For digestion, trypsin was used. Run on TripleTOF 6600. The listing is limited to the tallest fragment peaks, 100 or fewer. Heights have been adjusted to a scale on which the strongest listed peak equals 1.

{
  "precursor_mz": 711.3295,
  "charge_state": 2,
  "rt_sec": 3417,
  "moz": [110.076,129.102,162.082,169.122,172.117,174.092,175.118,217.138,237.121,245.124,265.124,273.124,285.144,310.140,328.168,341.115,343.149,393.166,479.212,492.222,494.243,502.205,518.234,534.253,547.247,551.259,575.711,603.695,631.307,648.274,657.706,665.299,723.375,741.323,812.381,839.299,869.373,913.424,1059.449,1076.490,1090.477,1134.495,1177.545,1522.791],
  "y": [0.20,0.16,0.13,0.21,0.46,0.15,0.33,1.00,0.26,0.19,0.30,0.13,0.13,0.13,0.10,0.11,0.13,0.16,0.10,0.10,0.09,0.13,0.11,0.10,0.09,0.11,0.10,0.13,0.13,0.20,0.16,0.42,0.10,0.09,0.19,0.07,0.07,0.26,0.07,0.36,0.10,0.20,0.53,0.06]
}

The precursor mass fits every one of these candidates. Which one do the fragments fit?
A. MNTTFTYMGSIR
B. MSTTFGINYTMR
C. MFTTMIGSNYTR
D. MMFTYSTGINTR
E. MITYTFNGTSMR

The peptide is MITYTFNGTSMR (E). b and y ions with a match: 1 for A, 1 for B, 2 for C, 1 for D and 8 for E.

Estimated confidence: 99%
Peak assignments: 175.118 y1, 217.138 a2, 328.168 b3-18, 494.243 y4, 551.259 y5, 648.274 y6-17, 665.299 y6, 812.381 y7, 913.424 y8, 1059.449 y9-17, 1076.490 y9, 1177.545 y10